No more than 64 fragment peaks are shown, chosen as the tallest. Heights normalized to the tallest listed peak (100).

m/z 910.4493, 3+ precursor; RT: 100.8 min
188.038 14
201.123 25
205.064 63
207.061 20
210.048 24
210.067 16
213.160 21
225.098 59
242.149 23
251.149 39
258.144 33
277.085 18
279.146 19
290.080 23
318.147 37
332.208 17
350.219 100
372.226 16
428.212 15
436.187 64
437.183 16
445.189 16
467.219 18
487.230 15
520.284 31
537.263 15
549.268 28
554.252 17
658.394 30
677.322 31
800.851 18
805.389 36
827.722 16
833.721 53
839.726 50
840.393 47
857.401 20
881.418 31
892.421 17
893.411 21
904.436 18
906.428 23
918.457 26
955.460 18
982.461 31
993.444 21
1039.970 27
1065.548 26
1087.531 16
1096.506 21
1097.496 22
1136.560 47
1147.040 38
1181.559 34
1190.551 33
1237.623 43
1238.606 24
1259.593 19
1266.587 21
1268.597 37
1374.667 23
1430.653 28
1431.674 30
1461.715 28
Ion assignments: 350.219 [b3]; 436.187 [y3]; 225.098 [internal-HS]; 839.726 [y22+++]; 1136.560 [y9]; 1237.623 [y10]; 251.149 [internal-IH]; 1147.040 [y20++]; 1268.597 [b12]; 805.389 [y6]; 1181.559 [y21-H2O++]; 1190.551 [y21++]; 258.144 [y2-H2O]; 881.418 [y15++]; 520.284 [b5-H2O]; 677.322 [y5]; 982.461 [y17++]; 1461.715 [y12]; 549.268 [y4]; 1039.970 [y18++]; 1065.548 [y8]; 918.457 [y7]; 242.149 [internal-LQ]; 906.428 [b17++]; 1374.667 [y11]; 290.080 [internal-C(cam)E]; 1096.506 [y19++]; 213.160 [b2]; 904.436 [parent-H2O+++]; 332.208 [b3-H2O]; 1087.531 [y19-H2O++]
Best candidate: VIHSTIDSDATQSHTAFLQQLC(cam)EK, 99%
PTMs: carbamidomethylation on C22; Chemical formula: C116H185N33O41S; Theoretical neutral mass: 2728.3126 Da; Precursor error: +4.9 ppm; Share of listed intensity explained: 58%; Bonds covered: 17 of 23; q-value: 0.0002; Protein match: Dynein light chain roadblock (dyrb-1, Q22752); Location: 29-52; Organism: Caenorhabditis elegans

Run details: Species in the dataset: Caenorhabditis elegans and Homo sapiens. The peptides result from digestion with trypsin. Instrument used: Q Exactive HF. Fragmentation used: HCD.